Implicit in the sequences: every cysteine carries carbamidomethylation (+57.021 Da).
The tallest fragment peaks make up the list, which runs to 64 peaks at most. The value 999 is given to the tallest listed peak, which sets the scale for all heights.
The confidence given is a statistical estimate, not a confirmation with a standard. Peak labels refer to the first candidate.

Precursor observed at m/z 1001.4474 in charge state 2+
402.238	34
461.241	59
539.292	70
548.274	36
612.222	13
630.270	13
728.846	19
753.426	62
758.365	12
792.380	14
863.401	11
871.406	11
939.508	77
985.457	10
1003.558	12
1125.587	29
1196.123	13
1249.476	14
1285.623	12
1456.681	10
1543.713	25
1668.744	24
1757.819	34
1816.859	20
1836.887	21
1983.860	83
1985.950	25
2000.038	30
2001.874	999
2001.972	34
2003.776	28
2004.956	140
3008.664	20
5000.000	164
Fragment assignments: 402.238 = y4, 539.292 = y5, 753.426 = y7, 939.508 = y8, 1125.587 = y9, 1285.623 = y10, 1757.819 = y15, 1249.476 = b10, 1668.744 = y14-H2O, 612.222 = b6-H2O, 2001.874 = precursor
Ranked matches:
* EDAQGESCWWTIHPASK (confidence 0.90)
Chemical formula: C87H124N24O29S | Theoretical neutral mass: 2000.8687 Da | Bond coverage: 7 of 16 | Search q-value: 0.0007 | Order not fixed by the main ion series: E1-D2, A3-S7, T11-I12, P14-K17

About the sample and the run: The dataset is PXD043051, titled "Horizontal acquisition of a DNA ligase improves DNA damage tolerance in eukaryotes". Derived from Adineta vaga. Conditions of this sample: material: whole animal soluble protein extract. Proteins were digested with trypsin. The data come from timsTOF Pro.